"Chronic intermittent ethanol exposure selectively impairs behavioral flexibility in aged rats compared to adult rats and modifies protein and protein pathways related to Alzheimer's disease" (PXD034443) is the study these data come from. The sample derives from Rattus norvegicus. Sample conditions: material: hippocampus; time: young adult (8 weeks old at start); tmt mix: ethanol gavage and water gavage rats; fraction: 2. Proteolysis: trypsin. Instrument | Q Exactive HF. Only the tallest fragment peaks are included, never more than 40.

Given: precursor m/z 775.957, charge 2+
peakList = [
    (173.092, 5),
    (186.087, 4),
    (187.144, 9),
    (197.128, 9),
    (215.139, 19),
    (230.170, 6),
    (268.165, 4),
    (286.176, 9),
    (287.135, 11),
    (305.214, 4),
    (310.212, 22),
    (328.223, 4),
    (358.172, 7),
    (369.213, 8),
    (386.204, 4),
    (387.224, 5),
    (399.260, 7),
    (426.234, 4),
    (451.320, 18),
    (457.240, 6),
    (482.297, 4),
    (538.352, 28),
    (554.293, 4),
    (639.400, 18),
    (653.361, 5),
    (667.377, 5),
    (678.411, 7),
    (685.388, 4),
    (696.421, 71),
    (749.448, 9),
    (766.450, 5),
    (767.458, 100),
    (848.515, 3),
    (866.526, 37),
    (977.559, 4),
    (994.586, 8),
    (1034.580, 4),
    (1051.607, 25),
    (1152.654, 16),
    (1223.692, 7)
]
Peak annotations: int AT 173.092 | int GQ 186.087 | a2+ 187.144 | b2-H2O+ 197.128 | b2+ 215.139 | int TIA-H2O 268.165 | int TIA 286.176 | int TGQ 287.135 | tag ion 305.214 | b3-H2O+ 310.212 | b3+ 328.223 | int ATGQ 358.172 | int TGQV 386.204 | int TIAT 387.224 | b4+ 399.260 | y1+ 451.320 | b5-H2O+ 482.297 | y2+ 538.352 | y3+ 639.400 | b7-H2O+ 667.377 | y4-H2O+ 678.411 | b7+ 685.388 | y4+ 696.421 | y5-H2O+ 749.448 | b8-H2O+ 766.450 | y5+ 767.458 | y6-H2O+ 848.515 | y6+ 866.526 | y7-NH3+ 977.559 | y7+ 994.586 | y8-NH3+ 1034.580 | y8+ 1051.607 | y9+ 1152.654 | y10+ 1223.692
Peptide call: ITIATGQVAGTSK(tmtpro)
Confidence in the match: secure
Modifications: a TMTpro tag on K13 | Calculated monoisotopic mass: 1549.9000 Da | Cleavages seen: 11 of 12 | Protein match: Echinoderm microtubule-associated protein-like 1 (Eml1, Q4V8C3) | Protein's organism: Rattus norvegicus | Measured neutral mass: 1549.899 Da